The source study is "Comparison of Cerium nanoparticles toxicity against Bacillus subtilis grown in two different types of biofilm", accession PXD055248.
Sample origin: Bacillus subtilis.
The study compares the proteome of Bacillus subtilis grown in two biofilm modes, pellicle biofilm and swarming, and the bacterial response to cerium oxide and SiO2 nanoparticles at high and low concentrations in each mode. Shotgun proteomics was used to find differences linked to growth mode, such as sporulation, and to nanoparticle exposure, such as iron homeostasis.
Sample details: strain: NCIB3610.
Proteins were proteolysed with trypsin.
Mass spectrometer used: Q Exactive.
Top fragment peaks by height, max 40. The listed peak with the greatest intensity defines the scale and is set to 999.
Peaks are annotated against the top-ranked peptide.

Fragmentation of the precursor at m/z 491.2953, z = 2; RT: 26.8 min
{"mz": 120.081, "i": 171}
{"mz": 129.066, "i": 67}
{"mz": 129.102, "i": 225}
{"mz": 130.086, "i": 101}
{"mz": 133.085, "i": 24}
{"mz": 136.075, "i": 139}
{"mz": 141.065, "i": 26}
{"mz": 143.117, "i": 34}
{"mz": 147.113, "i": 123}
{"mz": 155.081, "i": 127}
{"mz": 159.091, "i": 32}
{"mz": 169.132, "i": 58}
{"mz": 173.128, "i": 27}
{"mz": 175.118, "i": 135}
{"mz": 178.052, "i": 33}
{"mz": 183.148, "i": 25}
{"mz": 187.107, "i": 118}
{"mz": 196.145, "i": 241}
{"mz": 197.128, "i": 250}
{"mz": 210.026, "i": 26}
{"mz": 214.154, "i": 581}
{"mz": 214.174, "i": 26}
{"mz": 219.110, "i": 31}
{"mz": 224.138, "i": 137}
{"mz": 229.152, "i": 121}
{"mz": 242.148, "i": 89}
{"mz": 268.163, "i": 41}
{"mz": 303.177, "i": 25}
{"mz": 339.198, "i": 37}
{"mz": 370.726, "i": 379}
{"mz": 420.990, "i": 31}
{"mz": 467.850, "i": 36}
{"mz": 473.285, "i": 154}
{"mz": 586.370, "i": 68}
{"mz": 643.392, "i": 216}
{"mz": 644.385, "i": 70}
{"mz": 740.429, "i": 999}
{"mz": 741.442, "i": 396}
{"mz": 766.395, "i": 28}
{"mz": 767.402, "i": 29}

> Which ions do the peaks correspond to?
175.118  y1 +R
303.177  y2 +Q
473.285  y4 +AV
586.370  y5 +L
643.392  y6 +G
740.429  y7 +P
370.726  y7 2+
242.148  b2 +QL
339.198  b3 +P
224.138  b2-H2O
214.154  a2
155.081  int(PG)
268.163  int(LPG)

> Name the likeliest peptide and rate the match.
{"QLPGLAVQR": 0.99}

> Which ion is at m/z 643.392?
Ion y6 is the peak at m/z 643.392: the last 6 residues (GLAVQR), charge 1+.

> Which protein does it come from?
L-arabinose isomerase (araA, P94523), residues 286 to 294.